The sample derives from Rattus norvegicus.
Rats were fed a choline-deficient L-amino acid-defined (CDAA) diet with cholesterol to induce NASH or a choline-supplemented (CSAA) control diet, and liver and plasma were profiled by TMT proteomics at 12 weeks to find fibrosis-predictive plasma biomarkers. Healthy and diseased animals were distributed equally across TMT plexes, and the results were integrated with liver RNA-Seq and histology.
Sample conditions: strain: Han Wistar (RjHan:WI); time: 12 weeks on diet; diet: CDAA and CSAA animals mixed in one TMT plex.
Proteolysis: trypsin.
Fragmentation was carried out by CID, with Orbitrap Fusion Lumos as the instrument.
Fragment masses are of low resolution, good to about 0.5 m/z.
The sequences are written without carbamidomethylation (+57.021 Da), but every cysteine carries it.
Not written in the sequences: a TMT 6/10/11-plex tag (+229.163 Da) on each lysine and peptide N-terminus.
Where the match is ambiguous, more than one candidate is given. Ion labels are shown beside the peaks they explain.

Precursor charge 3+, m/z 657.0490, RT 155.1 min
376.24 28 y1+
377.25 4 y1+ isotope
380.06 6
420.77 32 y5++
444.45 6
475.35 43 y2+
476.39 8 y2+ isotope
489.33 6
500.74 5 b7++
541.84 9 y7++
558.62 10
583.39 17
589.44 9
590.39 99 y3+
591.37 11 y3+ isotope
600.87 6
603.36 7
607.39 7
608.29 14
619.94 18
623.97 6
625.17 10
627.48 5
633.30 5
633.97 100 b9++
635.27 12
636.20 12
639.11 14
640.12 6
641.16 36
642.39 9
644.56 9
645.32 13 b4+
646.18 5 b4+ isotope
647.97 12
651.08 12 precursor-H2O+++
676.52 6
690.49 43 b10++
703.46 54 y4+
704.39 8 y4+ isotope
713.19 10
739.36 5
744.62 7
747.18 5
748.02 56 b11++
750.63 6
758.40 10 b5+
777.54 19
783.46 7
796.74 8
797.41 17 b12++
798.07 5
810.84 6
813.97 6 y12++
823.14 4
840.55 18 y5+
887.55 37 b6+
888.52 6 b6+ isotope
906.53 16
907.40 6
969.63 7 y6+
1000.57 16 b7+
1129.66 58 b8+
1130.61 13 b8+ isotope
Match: LTNSLELEHIDVK 99%
Calculated mass: 1968.1297 Da
Error: -2.3 ppm
Cleavages seen: 10 of 12
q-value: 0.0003
Observed mass: 1968.125 Da